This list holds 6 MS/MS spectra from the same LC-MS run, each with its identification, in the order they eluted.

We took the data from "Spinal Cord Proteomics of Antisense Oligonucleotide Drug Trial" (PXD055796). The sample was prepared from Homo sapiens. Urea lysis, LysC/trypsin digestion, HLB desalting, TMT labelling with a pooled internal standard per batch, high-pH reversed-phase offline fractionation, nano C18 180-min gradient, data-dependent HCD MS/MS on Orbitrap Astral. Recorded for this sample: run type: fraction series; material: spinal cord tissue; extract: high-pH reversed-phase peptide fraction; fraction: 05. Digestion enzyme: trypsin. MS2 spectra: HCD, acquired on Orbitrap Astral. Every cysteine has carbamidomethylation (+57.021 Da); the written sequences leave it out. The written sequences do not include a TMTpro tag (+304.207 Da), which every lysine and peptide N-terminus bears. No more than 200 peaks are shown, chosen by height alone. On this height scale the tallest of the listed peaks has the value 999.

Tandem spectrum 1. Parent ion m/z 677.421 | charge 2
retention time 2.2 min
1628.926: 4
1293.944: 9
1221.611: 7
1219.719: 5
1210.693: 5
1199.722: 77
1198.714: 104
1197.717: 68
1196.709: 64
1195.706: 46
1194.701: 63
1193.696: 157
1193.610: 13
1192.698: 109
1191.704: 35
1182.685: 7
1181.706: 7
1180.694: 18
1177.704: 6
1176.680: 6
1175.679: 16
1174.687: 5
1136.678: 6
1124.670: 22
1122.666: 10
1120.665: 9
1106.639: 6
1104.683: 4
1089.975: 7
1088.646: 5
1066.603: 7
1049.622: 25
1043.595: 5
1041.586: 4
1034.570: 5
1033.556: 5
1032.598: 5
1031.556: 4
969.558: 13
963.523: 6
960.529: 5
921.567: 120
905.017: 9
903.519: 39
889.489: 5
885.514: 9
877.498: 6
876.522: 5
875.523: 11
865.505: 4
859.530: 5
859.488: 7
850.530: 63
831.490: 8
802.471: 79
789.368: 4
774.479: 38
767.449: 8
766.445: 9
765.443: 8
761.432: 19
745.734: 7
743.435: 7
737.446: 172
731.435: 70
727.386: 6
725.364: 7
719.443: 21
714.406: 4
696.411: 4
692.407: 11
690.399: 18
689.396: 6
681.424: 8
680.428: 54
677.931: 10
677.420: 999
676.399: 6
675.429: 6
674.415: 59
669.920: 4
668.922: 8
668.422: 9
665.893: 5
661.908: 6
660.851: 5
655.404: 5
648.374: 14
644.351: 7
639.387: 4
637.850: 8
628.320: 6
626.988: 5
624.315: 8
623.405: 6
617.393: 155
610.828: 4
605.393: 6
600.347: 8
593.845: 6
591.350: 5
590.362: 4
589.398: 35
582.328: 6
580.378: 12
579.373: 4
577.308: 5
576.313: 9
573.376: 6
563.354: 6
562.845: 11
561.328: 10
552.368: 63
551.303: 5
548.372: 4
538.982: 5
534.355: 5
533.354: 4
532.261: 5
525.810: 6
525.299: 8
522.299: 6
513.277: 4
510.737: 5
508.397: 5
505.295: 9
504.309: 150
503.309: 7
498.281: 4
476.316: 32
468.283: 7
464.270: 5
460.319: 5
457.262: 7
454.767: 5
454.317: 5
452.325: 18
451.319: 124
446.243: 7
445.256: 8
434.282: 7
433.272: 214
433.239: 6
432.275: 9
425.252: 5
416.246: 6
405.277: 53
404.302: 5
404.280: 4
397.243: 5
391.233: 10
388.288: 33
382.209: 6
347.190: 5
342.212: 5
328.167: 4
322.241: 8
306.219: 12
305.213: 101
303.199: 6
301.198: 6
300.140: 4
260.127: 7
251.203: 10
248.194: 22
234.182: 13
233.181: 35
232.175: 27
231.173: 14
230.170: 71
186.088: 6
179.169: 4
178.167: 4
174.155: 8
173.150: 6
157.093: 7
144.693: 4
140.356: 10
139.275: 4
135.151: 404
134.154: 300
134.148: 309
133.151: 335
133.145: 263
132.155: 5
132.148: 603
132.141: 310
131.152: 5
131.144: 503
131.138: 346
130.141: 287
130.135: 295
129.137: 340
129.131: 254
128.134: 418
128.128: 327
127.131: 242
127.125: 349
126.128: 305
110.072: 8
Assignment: QALGGATK
Certainty: 99%
Modified residues: only the fixed ones
Chemical formula: C47[13C]14H106N12[15N]4O17
Monoisotopic mass: 1352.8273 Da
Observed mass: 1352.827 Da
Peak identities:
451.319,y1
552.368,y2
623.405,y3
680.428,y4
737.446,y5
850.530,y6
921.567,y7
433.272,b1
504.309,b2
617.393,b3
674.415,b4
731.435,b5
802.471,b6
903.519,b7
534.355,y2-H2O
605.393,y3-H2O
719.443,y5-H2O
714.406,b5-NH3
885.514,b7-H2O
405.277,a1
476.316,a2
589.398,a3
774.479,a6
875.523,a7
677.420,precursor^2
186.088,GGA internal
305.213,tag ion
126.128,reporter
127.125,reporter
127.131,reporter
128.128,reporter
128.134,reporter
129.131,reporter
129.137,reporter
130.135,reporter
130.141,reporter
131.138,reporter
131.144,reporter
132.141,reporter
132.148,reporter
133.145,reporter
133.151,reporter
134.148,reporter
134.154,reporter
135.151,reporter
306.219,tag ion 13C
452.325,y1 13C
876.522,a7 13C

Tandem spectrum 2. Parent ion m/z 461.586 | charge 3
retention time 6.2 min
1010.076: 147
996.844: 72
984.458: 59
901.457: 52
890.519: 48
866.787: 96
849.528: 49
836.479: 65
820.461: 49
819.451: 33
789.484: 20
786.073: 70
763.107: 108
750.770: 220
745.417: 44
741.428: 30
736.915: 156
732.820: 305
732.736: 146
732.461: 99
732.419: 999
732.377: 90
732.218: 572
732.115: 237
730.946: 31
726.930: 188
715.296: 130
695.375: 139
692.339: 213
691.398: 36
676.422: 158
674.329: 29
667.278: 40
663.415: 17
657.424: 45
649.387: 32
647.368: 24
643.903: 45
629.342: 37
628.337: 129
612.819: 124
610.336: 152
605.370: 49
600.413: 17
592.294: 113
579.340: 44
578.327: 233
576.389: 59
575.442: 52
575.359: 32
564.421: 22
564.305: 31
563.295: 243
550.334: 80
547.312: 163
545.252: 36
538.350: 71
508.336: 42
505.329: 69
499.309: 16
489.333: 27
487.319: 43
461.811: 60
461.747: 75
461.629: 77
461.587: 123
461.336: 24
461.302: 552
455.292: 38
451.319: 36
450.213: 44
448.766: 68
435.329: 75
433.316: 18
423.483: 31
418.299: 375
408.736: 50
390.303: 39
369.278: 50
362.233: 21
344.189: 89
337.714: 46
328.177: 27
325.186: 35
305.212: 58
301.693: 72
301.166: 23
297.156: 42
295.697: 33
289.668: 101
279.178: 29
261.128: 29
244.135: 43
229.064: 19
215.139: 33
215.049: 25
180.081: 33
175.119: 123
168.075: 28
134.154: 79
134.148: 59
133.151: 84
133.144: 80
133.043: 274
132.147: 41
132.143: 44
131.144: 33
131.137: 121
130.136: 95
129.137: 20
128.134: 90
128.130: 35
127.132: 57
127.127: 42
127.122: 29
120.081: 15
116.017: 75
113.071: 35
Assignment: ICLEIM[Oxidation]QR
Certainty: 99%
Modified residues: oxidation on M6
Chemical formula: C52[13C]7H104N14[15N]2O17S2
Monoisotopic mass: 1381.7382 Da
Observed mass: 1381.736 Da
Peak identities:
175.119,y1
450.213,y3
563.295,y4
692.339,y5
418.299,b1
578.327,b2
820.461,b4
628.337,y5-CH4SO
674.329,y5-H2O
741.428,y6-CH4SO
901.457,y7-CH4SO
390.303,a1
550.334,a2
663.415,a3
461.587,precursor^3
133.043,C(cam) immonium
305.212,tag ion
127.122,reporter
127.127,reporter
127.132,reporter
128.130,reporter
128.134,reporter
129.137,reporter
130.136,reporter
131.137,reporter
131.144,reporter
132.143,reporter
132.147,reporter
133.144,reporter
133.151,reporter
134.148,reporter
134.154,reporter
629.342,y5-CH4SO 13C

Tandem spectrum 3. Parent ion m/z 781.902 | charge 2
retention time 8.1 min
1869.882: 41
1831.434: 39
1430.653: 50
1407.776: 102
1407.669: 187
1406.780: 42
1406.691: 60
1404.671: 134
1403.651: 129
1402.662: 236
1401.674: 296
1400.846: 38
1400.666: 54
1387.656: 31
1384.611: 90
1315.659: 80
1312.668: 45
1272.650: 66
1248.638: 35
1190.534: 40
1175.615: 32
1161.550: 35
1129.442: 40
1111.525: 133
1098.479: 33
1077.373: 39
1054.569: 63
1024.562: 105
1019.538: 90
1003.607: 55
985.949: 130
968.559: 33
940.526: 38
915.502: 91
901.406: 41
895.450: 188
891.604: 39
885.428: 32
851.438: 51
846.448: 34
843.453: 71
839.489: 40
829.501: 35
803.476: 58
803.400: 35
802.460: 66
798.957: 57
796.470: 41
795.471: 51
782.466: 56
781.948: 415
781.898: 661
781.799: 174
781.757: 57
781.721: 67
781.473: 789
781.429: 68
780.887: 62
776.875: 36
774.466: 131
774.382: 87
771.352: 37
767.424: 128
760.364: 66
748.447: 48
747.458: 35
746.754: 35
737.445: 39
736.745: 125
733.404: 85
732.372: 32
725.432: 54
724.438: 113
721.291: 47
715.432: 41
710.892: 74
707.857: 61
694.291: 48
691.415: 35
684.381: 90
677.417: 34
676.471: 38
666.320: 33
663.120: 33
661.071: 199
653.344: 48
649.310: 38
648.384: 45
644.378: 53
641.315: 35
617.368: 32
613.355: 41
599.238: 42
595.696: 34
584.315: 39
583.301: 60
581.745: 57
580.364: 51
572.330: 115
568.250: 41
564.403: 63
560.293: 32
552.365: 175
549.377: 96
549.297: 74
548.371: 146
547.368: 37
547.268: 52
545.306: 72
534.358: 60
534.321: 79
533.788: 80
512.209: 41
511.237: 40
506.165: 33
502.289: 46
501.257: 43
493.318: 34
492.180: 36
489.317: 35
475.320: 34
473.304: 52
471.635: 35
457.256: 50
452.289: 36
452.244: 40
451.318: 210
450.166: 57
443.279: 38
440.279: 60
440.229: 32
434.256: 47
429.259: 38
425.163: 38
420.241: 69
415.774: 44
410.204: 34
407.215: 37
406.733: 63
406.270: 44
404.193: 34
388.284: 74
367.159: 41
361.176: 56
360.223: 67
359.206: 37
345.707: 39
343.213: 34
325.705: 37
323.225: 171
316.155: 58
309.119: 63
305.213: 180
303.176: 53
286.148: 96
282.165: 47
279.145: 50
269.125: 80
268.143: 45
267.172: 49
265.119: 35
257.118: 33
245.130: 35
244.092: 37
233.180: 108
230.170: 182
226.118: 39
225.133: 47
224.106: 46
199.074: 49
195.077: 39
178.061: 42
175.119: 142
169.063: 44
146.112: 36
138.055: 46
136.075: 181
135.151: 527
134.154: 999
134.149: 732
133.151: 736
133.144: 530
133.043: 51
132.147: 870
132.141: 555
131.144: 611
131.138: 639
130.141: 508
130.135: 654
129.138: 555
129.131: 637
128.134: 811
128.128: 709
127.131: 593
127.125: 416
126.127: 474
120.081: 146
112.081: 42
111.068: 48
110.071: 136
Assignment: FSEVFCSVQR
Certainty: 90%
Modified residues: only the fixed ones
Chemical formula: C63[13C]7H108N16[15N]2O20S
Monoisotopic mass: 1561.7884 Da
Observed mass: 1561.789 Da
Peak identities:
175.119,y1
303.176,y2
649.310,y5
895.450,y7
1111.525,y9
452.289,b1
767.424,b4
1161.550,b7
286.148,y2-NH3
316.155,y5-H2O^2
547.268,y9-H2O^2
781.898,precursor^2
120.081,F immonium
133.043,C(cam) immonium
305.213,tag ion
126.127,reporter
127.125,reporter
127.131,reporter
128.128,reporter
128.134,reporter
129.131,reporter
129.138,reporter
130.135,reporter
130.141,reporter
131.138,reporter
131.144,reporter
132.141,reporter
132.147,reporter
133.144,reporter
133.151,reporter
134.149,reporter
134.154,reporter
135.151,reporter

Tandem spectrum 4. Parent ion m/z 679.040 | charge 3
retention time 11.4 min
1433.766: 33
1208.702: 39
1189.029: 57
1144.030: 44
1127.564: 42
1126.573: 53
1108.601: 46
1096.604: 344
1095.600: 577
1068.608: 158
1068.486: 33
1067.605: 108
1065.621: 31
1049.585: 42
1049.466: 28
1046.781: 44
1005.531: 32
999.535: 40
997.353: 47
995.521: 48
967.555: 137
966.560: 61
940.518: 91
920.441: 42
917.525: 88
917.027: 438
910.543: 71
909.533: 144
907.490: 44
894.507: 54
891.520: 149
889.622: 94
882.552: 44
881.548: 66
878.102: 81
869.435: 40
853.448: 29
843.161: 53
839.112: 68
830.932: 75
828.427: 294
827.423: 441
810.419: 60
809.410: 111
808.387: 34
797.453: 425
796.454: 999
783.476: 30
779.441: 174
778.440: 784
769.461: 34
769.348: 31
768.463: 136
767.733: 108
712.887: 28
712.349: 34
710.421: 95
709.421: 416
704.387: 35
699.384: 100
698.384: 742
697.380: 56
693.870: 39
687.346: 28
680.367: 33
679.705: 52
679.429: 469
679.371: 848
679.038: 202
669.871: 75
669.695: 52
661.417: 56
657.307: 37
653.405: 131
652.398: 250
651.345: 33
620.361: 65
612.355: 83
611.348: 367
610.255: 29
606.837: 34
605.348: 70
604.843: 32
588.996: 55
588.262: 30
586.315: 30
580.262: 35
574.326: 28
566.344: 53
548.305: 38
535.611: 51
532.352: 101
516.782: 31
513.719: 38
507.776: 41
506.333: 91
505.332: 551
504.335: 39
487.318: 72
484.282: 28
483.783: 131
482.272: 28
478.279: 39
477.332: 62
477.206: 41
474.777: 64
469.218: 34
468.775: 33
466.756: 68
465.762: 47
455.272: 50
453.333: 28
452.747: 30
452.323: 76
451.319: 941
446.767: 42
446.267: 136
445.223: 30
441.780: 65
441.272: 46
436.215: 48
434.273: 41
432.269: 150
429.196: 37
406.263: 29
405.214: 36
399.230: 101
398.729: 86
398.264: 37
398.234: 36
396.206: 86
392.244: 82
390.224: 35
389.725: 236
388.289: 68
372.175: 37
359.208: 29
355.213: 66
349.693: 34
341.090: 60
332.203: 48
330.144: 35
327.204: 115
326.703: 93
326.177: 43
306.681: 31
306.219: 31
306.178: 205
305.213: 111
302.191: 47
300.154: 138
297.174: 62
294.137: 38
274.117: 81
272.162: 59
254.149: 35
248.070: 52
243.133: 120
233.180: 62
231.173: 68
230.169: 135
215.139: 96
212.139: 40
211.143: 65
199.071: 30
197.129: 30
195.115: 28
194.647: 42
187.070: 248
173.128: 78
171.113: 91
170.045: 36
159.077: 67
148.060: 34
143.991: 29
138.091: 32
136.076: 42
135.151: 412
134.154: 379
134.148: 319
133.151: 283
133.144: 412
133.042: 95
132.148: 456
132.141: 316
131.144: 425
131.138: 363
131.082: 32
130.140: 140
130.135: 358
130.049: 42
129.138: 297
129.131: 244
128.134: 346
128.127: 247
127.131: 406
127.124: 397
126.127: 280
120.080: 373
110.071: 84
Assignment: SLFGSIGEIESCK
Certainty: 99%
Modified residues: only the fixed ones
Chemical formula: C77[13C]14H149N17[15N]4O28S
Monoisotopic mass: 2034.0953 Da
Observed mass: 2034.098 Da
Peak identities:
451.319,y1
611.348,y2
306.178,y2^2
698.384,y3
349.693,y3^2
827.423,y4
940.518,y5
1126.573,y7
392.244,b1
505.332,b2
652.398,b3
709.421,b4
796.454,b5
909.533,b6
966.560,b7
1095.600,b8
1208.702,b9
680.367,y3-H2O
809.410,y4-H2O
405.214,y4-H2O^2
487.318,b2-H2O
778.440,b5-H2O
891.520,b6-H2O
477.332,a2
1067.605,a8
679.038,precursor^3
159.077,GE-CO internal
171.113,IG internal
187.070,GE internal
215.139,EI-CO internal
243.133,EI internal
248.070,SC internal
300.154,IGE internal
372.175,EIE internal
429.196,GEIE internal
120.080,F immonium
133.042,C(cam) immonium
305.213,tag ion
126.127,reporter
127.124,reporter
127.131,reporter
128.127,reporter
128.134,reporter
129.131,reporter
129.138,reporter
130.135,reporter
130.140,reporter
131.138,reporter
131.144,reporter
132.141,reporter
132.148,reporter
133.144,reporter
133.151,reporter
134.148,reporter
134.154,reporter
135.151,reporter
306.219,tag ion 13C
306.681,y2^2 13C
452.323,y1 13C
506.333,b2 13C
612.355,y2 13C
653.405,b3 13C
699.384,y3 13C
710.421,b4 13C
779.441,b5-H2O 13C
797.453,b5 13C
810.419,y4-H2O 13C
828.427,y4 13C
910.543,b6 13C
1096.604,b8 13C

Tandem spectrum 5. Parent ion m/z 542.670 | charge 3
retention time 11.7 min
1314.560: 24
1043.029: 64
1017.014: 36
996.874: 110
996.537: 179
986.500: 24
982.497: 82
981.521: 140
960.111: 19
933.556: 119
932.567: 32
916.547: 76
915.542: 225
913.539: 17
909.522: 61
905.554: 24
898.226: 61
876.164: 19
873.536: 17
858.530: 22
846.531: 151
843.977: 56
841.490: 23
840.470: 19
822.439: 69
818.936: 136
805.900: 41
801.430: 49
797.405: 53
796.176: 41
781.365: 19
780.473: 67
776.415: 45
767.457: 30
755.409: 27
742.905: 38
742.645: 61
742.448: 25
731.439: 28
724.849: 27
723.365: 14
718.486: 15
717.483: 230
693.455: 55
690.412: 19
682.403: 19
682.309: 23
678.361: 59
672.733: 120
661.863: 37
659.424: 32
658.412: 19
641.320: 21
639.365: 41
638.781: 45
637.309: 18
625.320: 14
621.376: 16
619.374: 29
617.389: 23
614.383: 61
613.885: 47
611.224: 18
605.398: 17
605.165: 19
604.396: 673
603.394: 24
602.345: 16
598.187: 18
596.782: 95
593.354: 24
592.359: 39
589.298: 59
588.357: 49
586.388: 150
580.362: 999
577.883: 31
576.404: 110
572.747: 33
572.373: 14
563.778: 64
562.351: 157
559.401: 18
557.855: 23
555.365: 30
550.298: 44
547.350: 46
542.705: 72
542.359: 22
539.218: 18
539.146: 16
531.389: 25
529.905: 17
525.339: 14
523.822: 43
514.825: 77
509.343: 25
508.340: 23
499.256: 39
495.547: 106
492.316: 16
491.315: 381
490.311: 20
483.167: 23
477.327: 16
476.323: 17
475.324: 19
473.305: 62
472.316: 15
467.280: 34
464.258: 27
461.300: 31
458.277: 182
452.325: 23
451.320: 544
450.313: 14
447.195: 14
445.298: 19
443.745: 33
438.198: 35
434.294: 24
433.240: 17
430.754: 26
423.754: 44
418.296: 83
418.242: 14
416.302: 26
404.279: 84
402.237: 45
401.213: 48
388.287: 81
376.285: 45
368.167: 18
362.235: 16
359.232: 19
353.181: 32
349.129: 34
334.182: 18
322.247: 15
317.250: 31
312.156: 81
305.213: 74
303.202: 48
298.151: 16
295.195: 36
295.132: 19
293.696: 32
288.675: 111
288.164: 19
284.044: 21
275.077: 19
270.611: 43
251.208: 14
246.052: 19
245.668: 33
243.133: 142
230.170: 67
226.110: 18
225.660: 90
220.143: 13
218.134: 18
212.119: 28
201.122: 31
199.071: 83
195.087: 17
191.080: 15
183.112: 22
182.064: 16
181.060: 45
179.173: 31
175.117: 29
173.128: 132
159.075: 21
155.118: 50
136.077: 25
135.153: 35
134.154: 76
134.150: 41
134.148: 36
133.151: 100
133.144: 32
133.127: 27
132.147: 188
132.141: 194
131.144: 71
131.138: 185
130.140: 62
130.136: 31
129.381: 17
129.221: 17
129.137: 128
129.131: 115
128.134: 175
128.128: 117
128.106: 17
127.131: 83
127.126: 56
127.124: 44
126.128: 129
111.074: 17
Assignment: VSILESLEK
Certainty: 99%
Modified residues: only the fixed ones
Chemical formula: C61[13C]14H130N12[15N]4O22
Monoisotopic mass: 1624.9897 Da
Observed mass: 1624.988 Da
Peak identities:
451.320,y1
580.362,y2
780.473,y4
909.522,y5
404.279,b1
491.315,b2
604.396,b3
717.483,b4
846.531,b5
933.556,b6
434.294,y1-NH3
562.351,y2-H2O
473.305,b2-H2O
586.388,b3-H2O
915.542,b6-H2O
376.285,a1
576.404,a3
173.128,SI-CO internal
183.112,SI-H2O internal
201.122,SI internal
243.133,LE internal
305.213,tag ion
126.128,reporter
127.124,reporter
127.126,reporter
127.131,reporter
128.128,reporter
128.134,reporter
129.131,reporter
129.137,reporter
130.136,reporter
130.140,reporter
131.138,reporter
131.144,reporter
132.141,reporter
132.147,reporter
133.144,reporter
133.151,reporter
134.148,reporter
134.150,reporter
134.154,reporter
135.153,reporter
452.325,y1 13C
492.316,b2 13C
605.398,b3 13C
718.486,b4 13C
916.547,b6-H2O 13C

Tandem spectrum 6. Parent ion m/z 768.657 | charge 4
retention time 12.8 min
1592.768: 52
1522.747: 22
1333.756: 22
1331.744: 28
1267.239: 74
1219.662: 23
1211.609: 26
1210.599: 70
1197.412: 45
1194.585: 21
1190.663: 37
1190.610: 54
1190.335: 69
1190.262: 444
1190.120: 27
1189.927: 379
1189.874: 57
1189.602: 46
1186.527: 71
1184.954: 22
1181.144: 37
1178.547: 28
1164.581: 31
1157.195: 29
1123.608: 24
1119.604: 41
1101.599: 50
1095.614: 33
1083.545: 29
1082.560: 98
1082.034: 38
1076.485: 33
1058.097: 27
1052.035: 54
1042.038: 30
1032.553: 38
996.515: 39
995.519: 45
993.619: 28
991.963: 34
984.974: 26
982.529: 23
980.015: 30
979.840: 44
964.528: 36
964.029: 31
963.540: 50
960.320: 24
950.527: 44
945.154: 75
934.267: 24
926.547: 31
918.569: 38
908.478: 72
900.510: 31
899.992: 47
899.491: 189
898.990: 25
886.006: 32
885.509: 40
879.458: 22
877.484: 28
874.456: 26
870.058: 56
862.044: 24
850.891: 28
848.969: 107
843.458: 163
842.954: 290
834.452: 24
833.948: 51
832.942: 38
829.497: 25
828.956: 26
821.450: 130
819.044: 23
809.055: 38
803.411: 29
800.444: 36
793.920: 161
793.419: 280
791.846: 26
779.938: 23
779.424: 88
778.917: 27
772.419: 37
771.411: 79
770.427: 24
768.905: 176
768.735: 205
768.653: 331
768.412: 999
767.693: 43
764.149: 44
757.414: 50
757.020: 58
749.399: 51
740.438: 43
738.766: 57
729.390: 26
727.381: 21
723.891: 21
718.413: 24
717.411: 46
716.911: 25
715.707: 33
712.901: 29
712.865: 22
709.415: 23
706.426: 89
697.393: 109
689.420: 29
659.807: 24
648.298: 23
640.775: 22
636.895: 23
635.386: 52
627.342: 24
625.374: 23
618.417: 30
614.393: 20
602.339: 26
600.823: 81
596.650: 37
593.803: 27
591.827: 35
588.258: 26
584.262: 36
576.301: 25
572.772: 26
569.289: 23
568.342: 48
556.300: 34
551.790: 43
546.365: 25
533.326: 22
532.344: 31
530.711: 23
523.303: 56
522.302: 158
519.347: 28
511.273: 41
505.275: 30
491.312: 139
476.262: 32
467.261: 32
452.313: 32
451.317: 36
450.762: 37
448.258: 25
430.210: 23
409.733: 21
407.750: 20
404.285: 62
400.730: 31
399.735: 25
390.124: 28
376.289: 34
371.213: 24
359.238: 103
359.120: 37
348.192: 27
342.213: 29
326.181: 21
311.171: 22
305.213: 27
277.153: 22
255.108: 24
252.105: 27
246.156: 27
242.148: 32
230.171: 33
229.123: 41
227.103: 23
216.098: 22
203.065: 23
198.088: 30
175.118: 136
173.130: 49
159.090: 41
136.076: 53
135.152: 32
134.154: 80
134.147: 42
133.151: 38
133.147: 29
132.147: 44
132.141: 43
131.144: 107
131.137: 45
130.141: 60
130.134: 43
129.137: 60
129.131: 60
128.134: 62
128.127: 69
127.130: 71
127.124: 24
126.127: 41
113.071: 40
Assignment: VSPETVDSVIM[Oxidation]GNVLQSSSDAIYLAR
Certainty: 90%
Modified residues: oxidation on M11
Chemical formula: C126[13C]7H220N32[15N]2O46S
Monoisotopic mass: 3070.5817 Da
Observed mass: 3070.599 Da
Peak identities:
175.118,y1
246.156,y2
359.238,y3
522.302,y4
635.386,y5
706.426,y6
821.450,y7
908.478,y8
995.519,y9
1082.560,y10
1210.599,y11
404.285,b1
491.312,b2
717.411,b4
1032.553,b7
1119.604,b8
1331.744,b10
342.213,y3-NH3
505.275,y4-NH3
800.444,b5-H2O
376.289,a1
764.149,precursor-H2O^4
768.653,precursor^4
348.192,AIY internal
136.076,Y immonium
305.213,tag ion
126.127,reporter
127.124,reporter
127.130,reporter
128.127,reporter
128.134,reporter
129.131,reporter
129.137,reporter
130.134,reporter
130.141,reporter
131.137,reporter
131.144,reporter
132.141,reporter
132.147,reporter
133.147,reporter
133.151,reporter
134.147,reporter
134.154,reporter
135.152,reporter
523.303,y4 13C
718.413,b4 13C
768.905,precursor^4 13C
996.515,y9 13C
1211.609,y11 13C